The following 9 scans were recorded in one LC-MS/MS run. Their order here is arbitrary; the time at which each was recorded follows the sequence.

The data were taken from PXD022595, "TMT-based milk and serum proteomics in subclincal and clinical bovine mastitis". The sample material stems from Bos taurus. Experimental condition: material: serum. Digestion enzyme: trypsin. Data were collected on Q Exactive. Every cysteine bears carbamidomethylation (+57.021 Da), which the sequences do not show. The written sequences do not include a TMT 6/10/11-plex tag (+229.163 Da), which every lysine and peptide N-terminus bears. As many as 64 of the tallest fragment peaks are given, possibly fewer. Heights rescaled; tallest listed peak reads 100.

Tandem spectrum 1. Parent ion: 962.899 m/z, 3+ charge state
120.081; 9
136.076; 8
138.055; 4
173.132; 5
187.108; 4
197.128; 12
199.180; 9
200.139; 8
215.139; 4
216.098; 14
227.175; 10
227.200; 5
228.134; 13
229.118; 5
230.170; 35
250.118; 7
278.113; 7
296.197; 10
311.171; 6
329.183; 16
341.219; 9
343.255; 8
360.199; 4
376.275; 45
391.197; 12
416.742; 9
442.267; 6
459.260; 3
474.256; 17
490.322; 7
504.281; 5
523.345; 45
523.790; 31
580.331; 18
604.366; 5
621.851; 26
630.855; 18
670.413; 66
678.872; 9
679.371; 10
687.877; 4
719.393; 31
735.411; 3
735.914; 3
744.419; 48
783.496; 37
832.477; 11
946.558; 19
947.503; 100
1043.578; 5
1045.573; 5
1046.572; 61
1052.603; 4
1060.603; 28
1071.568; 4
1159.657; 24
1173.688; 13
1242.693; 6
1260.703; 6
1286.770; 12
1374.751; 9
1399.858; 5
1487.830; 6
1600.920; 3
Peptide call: LFNDLDVLTNLILLNYIFFK - 99%
Fragment ions: y1 (376.275), y2 (523.345), y3 (670.413), y4 (783.496), y5 (946.558), y6 (1060.603), y7 (1173.688), y8 (1286.770), y9 (1399.858), b1 (343.255), b2 (490.322), b3 (604.366), b4 (719.393), b5 (832.477), b6 (947.503), b7 (1046.572), b8 (1159.657), b9 (1260.703), b10 (1374.751), b11 (1487.830), b12 (1600.920), y6-17 (1043.578), b9-18 (1242.693), internal-LT-18 (197.128), internal-LI-28 (199.180), internal-NL-28 (200.139), internal-LT (215.139), internal-TN (216.098), internal-LI (227.175), internal-NL (228.134), internal-DL (229.118), internal-NY-28 (250.118), internal-NY (278.113), internal-LTN-18 (311.171), internal-LTN (329.183), internal-NLI (341.219), internal-LNY (391.197), internal-LTNL (442.267), internal-LLNY (504.281), immonium F (120.081), immonium Y (136.076), cleaved tag (230.170)
Recorded at 140.2 min

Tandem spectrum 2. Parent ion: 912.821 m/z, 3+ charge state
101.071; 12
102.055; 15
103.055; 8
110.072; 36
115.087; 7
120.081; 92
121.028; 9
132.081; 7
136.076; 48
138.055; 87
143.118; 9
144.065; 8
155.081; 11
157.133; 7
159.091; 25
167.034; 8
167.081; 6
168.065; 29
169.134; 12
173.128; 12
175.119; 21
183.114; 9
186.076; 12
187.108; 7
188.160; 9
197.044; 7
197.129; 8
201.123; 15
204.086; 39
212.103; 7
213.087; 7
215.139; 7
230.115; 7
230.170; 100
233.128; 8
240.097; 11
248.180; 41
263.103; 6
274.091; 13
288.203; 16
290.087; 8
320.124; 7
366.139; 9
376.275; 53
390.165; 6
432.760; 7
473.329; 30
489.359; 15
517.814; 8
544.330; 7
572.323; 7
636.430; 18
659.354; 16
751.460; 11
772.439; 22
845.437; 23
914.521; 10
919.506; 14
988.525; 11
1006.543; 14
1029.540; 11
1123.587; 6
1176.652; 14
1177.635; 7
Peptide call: DNISLFSLGIGFDVDYDFLK - 99%
Fragment ions: y1 (376.275), y2 (489.359), y3 (636.430), y4 (751.460), y5 (914.521), y6 (1029.540), b3 (572.323), b4 (659.354), b5 (772.439), b6 (919.506), b7 (1006.543), b9 (1176.652), b7-18 (988.525), a3 (544.330), internal-GFD (320.124), immonium F (120.081), immonium Y (136.076), cleaved tag (230.170)
Recorded at 128.9 min

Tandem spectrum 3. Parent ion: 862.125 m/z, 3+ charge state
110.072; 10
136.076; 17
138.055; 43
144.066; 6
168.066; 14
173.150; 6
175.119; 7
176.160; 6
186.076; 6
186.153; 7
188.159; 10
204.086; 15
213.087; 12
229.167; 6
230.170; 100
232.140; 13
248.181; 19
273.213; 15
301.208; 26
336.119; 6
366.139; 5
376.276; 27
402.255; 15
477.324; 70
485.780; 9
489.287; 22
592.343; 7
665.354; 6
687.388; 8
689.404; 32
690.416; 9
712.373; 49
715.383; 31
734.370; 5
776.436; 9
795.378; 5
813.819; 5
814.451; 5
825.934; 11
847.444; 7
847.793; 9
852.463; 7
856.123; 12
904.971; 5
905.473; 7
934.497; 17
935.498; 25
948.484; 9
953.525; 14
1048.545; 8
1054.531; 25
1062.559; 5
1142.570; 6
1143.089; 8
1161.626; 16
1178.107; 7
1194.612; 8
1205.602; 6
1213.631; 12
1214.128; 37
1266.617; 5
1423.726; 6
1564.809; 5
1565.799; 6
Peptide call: ATSPEVRPGSPDVQASSPDTK - 99%
Fragment ions: y1 (376.276), y2 (477.324), y4 (689.404), y5 (776.436), y7 (934.497), y8 (1062.559), y9 (1161.626), y16^2 (935.498), y18^2 (1048.545), b1 (301.208), b2 (402.255), b3 (489.287), b5 (715.383), b6 (814.451), b7^2 (485.780), b12 (1423.726), b12^2 (712.373), b14^2 (825.934), b16^2 (904.971), b17^2 (948.484), b19^2 (1054.531), b7-17 (953.525), a1 (273.213), a5 (687.388), p-18^3 (856.123), internal-PD (213.087), cleaved tag (230.170), b16^2+i (905.473)
Recorded at 55.1 min

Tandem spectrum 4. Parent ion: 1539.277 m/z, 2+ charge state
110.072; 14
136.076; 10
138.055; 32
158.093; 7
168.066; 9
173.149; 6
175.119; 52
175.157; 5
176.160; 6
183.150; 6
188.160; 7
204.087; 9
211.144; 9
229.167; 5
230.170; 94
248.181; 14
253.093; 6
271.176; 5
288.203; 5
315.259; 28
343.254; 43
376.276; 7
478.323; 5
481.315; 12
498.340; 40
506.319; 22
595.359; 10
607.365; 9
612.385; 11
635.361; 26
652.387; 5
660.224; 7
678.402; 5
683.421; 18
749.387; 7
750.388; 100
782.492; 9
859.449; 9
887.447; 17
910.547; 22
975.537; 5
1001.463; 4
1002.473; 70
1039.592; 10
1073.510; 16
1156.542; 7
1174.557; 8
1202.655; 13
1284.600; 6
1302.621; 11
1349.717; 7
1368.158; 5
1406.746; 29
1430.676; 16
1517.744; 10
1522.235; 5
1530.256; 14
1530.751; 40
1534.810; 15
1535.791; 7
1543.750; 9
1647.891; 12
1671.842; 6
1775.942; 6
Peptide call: IYEDHDATQQLQGFYEQVANPLLR - 99%
Fragment ions: y1 (175.119), y2 (288.203), y4 (498.340), y5 (612.385), y6 (683.421), y7 (782.492), y8 (910.547), y9 (1039.592), y10 (1202.655), y11 (1349.717), y12 (1406.746), y13 (1534.810), y14 (1647.891), y15 (1775.942), y23^2 (1368.158), b1 (343.254), b2 (506.319), b3 (635.361), b4 (750.388), b5 (887.447), b6 (1002.473), b7 (1073.510), b8 (1174.557), b9 (1302.621), b10 (1430.676), b11 (1543.750), y1-17 (158.093), y2-17 (271.176), y4-17 (481.315), y5-17 (595.359), b8-18 (1156.542), b9-18 (1284.600), a1 (315.259), a2 (478.323), a3 (607.365), a5 (859.449), internal-PL-28 (183.150), internal-PL (211.144), internal-DH (253.093), immonium H (110.072), immonium Y (136.076), cleaved tag (230.170)
Recorded at 98.8 min

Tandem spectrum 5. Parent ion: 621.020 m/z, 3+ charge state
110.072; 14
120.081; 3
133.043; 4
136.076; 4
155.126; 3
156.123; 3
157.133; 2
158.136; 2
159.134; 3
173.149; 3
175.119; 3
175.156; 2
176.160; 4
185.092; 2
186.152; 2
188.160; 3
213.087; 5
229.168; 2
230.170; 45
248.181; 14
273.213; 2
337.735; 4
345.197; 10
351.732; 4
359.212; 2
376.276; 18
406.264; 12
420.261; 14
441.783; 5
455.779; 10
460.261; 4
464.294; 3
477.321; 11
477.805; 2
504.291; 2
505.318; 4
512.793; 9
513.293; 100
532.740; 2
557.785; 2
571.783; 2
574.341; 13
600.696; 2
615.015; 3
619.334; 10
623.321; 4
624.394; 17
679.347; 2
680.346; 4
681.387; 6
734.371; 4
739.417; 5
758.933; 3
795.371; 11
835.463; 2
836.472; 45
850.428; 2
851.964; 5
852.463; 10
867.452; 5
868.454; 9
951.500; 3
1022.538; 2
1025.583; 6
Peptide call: DKHADPDFTK - 99%
Fragment ions: y1 (376.276), y2 (477.321), y3 (624.394), y4 (739.417), y5 (836.472), y6 (951.500), y7 (1022.538), y9^2 (758.933), b1 (345.197), b2^2 (351.732), b3^2 (420.261), b4^2 (455.779), b5 (1025.583), b5^2 (513.293), b7^2 (619.334), y8-17^2 (571.783), b5-18^2 (504.291), p-18^3 (615.015), internal-DP-28 (185.092), internal-DP (213.087), internal-KHAD (681.387), immonium H (110.072), immonium F (120.081), cleaved tag (230.170)
Recorded at 54.8 min

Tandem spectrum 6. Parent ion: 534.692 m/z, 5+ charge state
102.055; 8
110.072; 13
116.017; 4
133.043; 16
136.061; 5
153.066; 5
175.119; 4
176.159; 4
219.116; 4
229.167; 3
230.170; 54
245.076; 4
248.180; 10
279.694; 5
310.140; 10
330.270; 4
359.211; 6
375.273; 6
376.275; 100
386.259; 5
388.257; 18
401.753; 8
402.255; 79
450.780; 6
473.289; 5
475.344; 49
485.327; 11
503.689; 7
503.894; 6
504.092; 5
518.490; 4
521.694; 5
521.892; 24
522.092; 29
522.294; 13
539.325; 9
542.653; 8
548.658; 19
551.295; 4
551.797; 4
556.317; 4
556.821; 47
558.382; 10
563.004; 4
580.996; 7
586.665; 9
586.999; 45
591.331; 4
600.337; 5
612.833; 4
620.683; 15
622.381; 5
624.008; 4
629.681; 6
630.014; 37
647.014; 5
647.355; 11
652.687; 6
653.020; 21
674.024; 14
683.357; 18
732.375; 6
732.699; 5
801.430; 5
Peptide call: ESKPPDSSKDECM[+15.9949]VK - 99%
Fragment ions: y1 (376.275), y2 (475.344), y3 (622.381), b1 (359.211), b3^2 (402.255), b4^2 (450.780), b6^2 (556.821), b7^2 (600.337), b9^3 (548.658), b10^3 (586.999), b11^3 (630.014), b12^3 (683.357), b13^3 (732.375), y3-64 (558.382), b7-18^2 (591.331), p-64^5 (521.892), internal-DE (245.076), internal-PPD (310.140), internal-KD (473.289), internal-DSSK (647.355), immonium E (102.055), immonium C(cam) (133.043), cleaved tag (230.170), p-64^5+i (522.092), p-64^5+2i (522.294)
Recorded at 51.0 min

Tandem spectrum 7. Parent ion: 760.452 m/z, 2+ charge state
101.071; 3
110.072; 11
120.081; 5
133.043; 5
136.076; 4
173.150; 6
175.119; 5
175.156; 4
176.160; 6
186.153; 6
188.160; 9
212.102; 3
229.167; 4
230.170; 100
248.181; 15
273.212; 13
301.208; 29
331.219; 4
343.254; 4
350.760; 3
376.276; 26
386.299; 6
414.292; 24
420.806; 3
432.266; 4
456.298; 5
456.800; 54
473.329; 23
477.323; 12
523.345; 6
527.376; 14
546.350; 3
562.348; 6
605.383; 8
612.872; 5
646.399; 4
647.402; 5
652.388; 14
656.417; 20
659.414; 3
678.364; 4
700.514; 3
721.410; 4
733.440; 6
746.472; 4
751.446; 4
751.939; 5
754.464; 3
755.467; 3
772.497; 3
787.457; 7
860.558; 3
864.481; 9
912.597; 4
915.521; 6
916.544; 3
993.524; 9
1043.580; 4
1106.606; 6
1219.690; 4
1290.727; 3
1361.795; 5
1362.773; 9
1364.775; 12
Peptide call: ALLEMQQTK - 99%
Fragment ions: y1 (376.276), y2 (477.323), y3 (605.383), y4 (733.440), y5 (864.481), y6 (993.524), y7 (1106.606), y8 (1219.690), b1 (301.208), b2 (414.292), b3 (527.376), b4 (656.417), b5 (787.457), b6 (915.521), b7 (1043.580), a1 (273.212), a2 (386.299), p-18^2 (751.446), p-17^2 (751.939), immonium Q (101.071), cleaved tag (230.170)
Recorded at 72.3 min

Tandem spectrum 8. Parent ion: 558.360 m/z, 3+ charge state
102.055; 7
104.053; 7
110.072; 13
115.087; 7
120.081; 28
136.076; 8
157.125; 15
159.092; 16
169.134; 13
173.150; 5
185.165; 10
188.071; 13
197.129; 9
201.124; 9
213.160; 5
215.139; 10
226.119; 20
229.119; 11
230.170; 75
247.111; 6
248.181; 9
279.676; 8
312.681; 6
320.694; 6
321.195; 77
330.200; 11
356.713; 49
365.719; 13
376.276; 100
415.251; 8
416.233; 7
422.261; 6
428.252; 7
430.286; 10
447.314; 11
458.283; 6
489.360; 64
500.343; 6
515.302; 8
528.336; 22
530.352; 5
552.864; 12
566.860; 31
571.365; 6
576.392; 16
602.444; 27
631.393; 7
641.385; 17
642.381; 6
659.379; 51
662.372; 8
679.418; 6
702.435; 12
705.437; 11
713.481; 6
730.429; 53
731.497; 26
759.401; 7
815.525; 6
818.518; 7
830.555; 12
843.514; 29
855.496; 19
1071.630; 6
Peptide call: ALCRLVELLK - 90%
Fragment ions: y1 (376.276), y2 (489.360), y3 (602.444), y4 (731.497), y5 (830.555), b4 (730.429), b4^2 (365.719), b5 (843.514), b5^2 (422.261), b7 (1071.630), y4-18 (713.481), b4-18^2 (356.713), a4 (702.435), immonium E (102.055), cleaved tag (230.170)
Recorded at 95.4 min

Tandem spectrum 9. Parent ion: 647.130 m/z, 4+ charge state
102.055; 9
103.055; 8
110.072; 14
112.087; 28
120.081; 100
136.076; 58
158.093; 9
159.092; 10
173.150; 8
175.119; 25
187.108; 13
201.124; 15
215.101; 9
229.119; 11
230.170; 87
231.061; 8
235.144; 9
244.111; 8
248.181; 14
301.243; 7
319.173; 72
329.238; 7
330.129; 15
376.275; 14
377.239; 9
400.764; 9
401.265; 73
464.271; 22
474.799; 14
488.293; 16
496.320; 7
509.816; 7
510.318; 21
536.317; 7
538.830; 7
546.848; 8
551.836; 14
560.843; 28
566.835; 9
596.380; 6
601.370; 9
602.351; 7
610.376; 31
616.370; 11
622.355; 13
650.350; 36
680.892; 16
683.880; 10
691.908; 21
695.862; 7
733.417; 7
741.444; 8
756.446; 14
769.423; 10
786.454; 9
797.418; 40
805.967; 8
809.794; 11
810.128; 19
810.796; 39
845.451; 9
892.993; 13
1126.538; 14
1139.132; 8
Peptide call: VKDFATVYVEAIKDSGR - 99%
Fragment ions: y1 (175.119), y3 (319.173), y7^2 (488.293), y9^2 (602.351), y10^2 (683.880), y11^2 (733.417), y14^2 (892.993), b1 (329.238), b3^2 (401.265), b4^2 (474.799), b5^2 (510.318), b6^2 (560.843), b7^2 (610.376), b8^2 (691.908), b9^2 (741.444), b10^2 (805.967), b14^3 (756.446), y1-17 (158.093), b6-18^2 (551.836), b7-18^2 (601.370), a1 (301.243), internal-TV (201.124), internal-VE (229.119), immonium E (102.055), immonium R-17 (112.087), immonium F (120.081), immonium Y (136.076), cleaved tag (230.170)
Recorded at 89.8 min